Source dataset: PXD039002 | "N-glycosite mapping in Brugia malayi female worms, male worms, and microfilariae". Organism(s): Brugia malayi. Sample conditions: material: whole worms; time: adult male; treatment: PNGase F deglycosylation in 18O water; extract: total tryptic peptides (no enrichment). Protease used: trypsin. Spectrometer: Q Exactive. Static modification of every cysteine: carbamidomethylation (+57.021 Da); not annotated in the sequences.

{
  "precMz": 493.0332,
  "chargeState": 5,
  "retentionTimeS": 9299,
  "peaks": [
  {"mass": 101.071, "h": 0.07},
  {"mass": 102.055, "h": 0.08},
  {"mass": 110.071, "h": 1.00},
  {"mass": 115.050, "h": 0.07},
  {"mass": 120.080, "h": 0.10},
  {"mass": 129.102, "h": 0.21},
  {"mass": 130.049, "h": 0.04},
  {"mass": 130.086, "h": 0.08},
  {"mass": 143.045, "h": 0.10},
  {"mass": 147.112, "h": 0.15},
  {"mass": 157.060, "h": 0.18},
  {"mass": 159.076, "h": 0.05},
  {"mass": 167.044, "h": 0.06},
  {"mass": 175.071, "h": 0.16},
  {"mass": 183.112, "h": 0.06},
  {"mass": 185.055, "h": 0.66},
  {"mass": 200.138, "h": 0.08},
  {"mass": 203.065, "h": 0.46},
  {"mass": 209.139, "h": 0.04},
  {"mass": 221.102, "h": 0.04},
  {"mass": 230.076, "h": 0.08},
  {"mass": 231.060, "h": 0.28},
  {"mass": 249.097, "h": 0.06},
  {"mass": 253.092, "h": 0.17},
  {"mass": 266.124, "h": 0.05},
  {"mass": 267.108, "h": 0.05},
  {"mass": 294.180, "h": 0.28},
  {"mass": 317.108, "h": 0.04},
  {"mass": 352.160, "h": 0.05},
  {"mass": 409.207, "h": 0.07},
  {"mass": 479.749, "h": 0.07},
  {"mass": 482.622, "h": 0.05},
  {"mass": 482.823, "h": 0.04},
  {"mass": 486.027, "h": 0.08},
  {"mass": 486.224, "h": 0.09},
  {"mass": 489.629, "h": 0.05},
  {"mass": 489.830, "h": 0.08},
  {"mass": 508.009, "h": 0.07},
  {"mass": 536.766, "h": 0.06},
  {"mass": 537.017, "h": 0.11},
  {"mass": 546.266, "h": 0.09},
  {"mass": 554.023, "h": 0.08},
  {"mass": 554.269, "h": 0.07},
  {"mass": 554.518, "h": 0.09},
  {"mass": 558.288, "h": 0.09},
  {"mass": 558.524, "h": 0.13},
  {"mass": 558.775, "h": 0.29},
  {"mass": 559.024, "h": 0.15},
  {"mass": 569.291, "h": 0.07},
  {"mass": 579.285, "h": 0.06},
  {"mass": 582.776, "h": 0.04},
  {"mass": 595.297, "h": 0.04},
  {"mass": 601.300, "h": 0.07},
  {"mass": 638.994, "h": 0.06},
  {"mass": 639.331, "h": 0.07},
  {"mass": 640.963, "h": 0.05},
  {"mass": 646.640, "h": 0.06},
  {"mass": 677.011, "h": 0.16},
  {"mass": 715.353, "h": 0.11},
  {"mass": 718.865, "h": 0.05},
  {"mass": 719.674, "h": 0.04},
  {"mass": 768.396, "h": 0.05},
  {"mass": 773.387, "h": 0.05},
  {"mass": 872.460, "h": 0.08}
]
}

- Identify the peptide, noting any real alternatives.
  DDSDNLEHVDLAHQVNIHDFK [near certain]

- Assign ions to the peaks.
  147.11 y1
294.18 y2
409.21 y3
546.27 y4
773.39 y6
872.46 y7
569.29 y9 2+
718.87 y12 2+
768.40 y13 2+
558.29 y14 3+
601.30 y15 3+
638.99 y16 3+
677.01 y17 3+
715.35 y18 3+
231.06 b2
129.10 y1-H2O
130.09 y1-NH3
203.07 a2
489.63 p-NH3 5+
230.08 internal-DN
249.10 internal-EH-H2O
253.09 internal-HD
266.12 internal-HQ
267.11 internal-EH
317.11 internal-SDN
352.16 internal-HVD
101.07 Q immonium
102.06 E immonium
110.07 H immonium
120.08 F immonium
489.83 p-NH3 5+ iso1
639.33 y16 3+ iso1

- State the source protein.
  Fatty acid synthase (Bm2014, A0A4E9F532), residues 596 to 616.

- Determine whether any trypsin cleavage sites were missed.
  None were missed.

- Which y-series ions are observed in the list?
  y1, y2, y3, y4, y6, y7, y9, y12, y13, y14, y15, y16, y17 and y18.

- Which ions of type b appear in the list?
  b2.